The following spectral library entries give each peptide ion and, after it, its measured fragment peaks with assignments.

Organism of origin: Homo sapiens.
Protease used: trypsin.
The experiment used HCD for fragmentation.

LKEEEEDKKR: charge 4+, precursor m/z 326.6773
```text
303.2145 / 100 y2+
129.1025 / 92
207.6452 / 65 y3-NH3++
175.1194 / 63 y1+
216.1585 / 56 y3++
522.7518 / 44 y8-H2O++
391.8637 / 30
393.7090 / 30 y6-H2O++
431.3092 / 29 y3+
241.0824 / 29 internal EE-H2O
546.3364 / 26 y4+
329.1881 / 26 y5-H2O++
344.9772 / 25
458.2304 / 23 y7-H2O++
273.6722 / 23 y4++
513.7465 / 21
531.7570 / 20 y8++
259.0930 / 18 internal EE
231.0980 / 18 internal EE-CO
541.7890 / 17
675.3786 / 16 y5+
467.2361 / 14 y7++
804.4224 / 14 y6+
392.7070 / 13
240.1346 / 12 internal KE-H2O
402.7149 / 11 y6++
449.2251 / 11
760.3003 / 11
213.0874 / 10
195.0770 / 10
213.1237 / 10
226.1189 / 9
397.5388 / 9 y9+++
370.1251 / 9
385.8599 / 8
375.1416 / 8
286.1881 / 7 y2-NH3+
384.7045 / 7
241.1189 / 7
343.9977 / 7
320.6734 / 6
338.1939 / 6 y5++
258.1451 / 6 internal KE
264.1096 / 6
786.4098 / 6 y6-H2O+
516.2307 / 5 internal KEEE
504.7419 / 5
199.1320 / 5
195.1133 / 5
227.0668 / 5
264.6667 / 5 y4-H2O++
244.1297 / 5 internal DK
356.1095 / 5
320.1830 / 5
387.1877 / 5 internal KEE
499.2023 / 5
657.3687 / 5 y5-H2O+
743.2755 / 5
379.8572 / 5
370.1603 / 5
147.1130 / 5
352.1140 / 5
369.1778 / 5 internal KEE-H2O
242.1871 / 5 b2+
```
Confidence: high

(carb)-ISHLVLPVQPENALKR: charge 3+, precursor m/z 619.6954
```text
827.4733 / 100 y7+
706.4247 / 65 b6+
593.3406 / 56 b5+
494.2720 / 31 b4+
381.1880 / 18 b3+
414.2402 / 17 y7++
601.3779 / 14 y5+
938.5055 / 13 y8-NH3+
175.1190 / 11 y1+
955.5325 / 10 y8+
730.4217 / 9 y6+
469.7562 / 8 y8-NH3++
325.1871 / 8 internal PVQ
169.1337 / 8 internal PV-CO
550.3340 / 8
693.8777 / 7
810.4473 / 7 y7-NH3+
304.1612 / 7
469.2647 / 6 y8-H2O++
902.5485 / 6 b8+
197.1286 / 5 internal PV
412.1826 / 5 internal PENA
466.2766 / 4 a4+
487.3356 / 4 y4+
402.2422 / 4 b7++
129.1024 / 4 a1+
565.3470 / 4 a5+
363.1773 / 4 b3-H2O+
663.4171 / 4
227.1030 / 4 internal PE
199.1083 / 3 internal PE-CO
437.2504 / 3 internal SHLV
678.4337 / 3 a6+
416.2979 / 3 y3+
1054.6012 / 3 y9+
576.3313 / 3 y10++
567.8152 / 3 y10-NH3++
216.1230 / 3
214.1549 / 3
338.1825 / 3 internal SHL
1151.6559 / 3 y10+
525.2675 / 3 internal PENAL
353.1930 / 2 a3+
584.3533 / 2 y5-NH3+
303.2137 / 2 y2+
1083.5928 / 2
803.4784 / 2 b7+
356.1637 / 2
225.0984 / 2 internal SH
353.7142 / 2 b6++
283.1765 / 2
937.5216 / 2 y8-H2O+
497.2721 / 2
213.1597 / 2 internal LV
936.5250 / 2
750.4200 / 2
463.3029 / 2 internal HLVL
251.1501 / 2 internal HL
523.2139 / 2
809.4634 / 2 y7-H2O+
712.4112 / 2 y6-H2O+
921.4764 / 2
713.3931 / 2 y6-NH3+
341.1454 / 2 internal PEN
```
Confidence: high